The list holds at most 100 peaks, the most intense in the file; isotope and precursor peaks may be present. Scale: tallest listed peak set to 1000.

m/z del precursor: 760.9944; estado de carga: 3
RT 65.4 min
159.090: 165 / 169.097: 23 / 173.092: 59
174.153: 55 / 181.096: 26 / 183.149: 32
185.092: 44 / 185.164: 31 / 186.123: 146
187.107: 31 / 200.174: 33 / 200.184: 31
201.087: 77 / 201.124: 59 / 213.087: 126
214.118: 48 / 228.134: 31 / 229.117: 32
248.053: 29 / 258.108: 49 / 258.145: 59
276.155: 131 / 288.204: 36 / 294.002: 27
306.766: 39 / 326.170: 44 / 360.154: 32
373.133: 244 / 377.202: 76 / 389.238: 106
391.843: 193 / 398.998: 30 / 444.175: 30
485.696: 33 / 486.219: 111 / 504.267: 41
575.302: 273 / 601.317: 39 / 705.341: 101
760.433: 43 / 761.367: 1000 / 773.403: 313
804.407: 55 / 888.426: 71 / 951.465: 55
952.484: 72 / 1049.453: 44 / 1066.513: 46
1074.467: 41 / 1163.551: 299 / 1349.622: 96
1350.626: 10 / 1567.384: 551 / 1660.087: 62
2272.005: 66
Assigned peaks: 276.155 [y2], 377.202 [y3], 705.341 [y6], 804.407 [y7], 951.465 [y8], 1066.513 [y9], 1163.551 [y10], 214.118 [b2], 444.175 [b4], 258.145 [y2-18], 186.123 [a2], 360.154 [int(PDF)], 159.090 [W immonium]
Proposed peptide: NVDDEWETEPDFVNDVTEK
Match probability: 0.99
Modified residues: none | Chemical formula: C98H141N23O40 | Precursor mass error: -4.0 ppm | Share of listed intensity explained: 22% | Bonds covered: 9 of 18 | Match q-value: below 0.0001 | Organism: Schistosoma mansoni | Neutral mass: 2279.961 Da | Stretches of unproven order: N1-V2, E5-E9, N14-V16, E18-K19
Probable co-eluting peptide: AEVGEWIM(ox)PSNYDPIDAETK, 3+, precursor 761.02. Ions: 201.087 [b2], 486.219 [b5], 773.403 [y7], 888.426 [y8], 1349.622 [y12]

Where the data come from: Taxon: Schistosoma mansoni. Reanalysis of shotgun proteomics data from dissected esophageal fragments of adult Schistosoma mansoni worms, aimed at characterising esophageal gland proteins (such as MEG proteins) as potential vaccine antigens. The original design compared esophageal fragments with the posterior male body as a reference proteome. Experimental condition: material: esophageal fragment of adult worm; time: adult, 45 days after mouse infection. Cleaved with trypsin. Tandem mass spectra were obtained on Q Exactive HF.